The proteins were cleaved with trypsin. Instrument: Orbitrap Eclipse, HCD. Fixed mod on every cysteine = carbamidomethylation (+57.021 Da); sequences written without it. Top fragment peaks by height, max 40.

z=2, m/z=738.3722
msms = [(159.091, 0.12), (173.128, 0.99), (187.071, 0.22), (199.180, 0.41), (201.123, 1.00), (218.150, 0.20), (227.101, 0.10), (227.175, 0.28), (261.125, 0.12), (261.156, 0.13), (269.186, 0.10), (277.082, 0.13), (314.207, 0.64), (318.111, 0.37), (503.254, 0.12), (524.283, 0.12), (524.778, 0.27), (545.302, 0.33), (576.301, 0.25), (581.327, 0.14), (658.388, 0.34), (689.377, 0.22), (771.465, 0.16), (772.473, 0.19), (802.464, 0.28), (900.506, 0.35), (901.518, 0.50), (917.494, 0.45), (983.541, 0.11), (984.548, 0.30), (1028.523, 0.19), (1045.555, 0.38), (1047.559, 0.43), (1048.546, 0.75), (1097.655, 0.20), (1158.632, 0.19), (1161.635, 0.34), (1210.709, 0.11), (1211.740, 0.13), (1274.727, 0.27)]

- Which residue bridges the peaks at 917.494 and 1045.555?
  Between the peaks lies a gap of 128.061, matching glutamine (Q), for which the residue mass is 128.059.

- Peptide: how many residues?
  The peptide is 13 residues long.

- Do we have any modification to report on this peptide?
  Modifications to report: none.

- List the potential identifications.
  EGMLQDLLSDLNK
Est. probability: 99%

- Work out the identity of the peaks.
  187.07 [b2+], 261.16 [y2+], 314.21 [int(LLS)], 318.11 [b3+], 576.30 [y5+], 689.38 [y6+], 802.46 [y7+], 917.49 [y8+], 1028.52 [y9-NH3+], 1045.56 [y9+], 1158.63 [y10+]

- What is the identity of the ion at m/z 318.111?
  Peak m/z 318.111 -> b3+: the first 3 residues (EGM), charge 1+.

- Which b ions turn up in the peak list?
  b2 and b3.

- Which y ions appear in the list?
  y2, y5, y6, y7, y8, y9 and y10.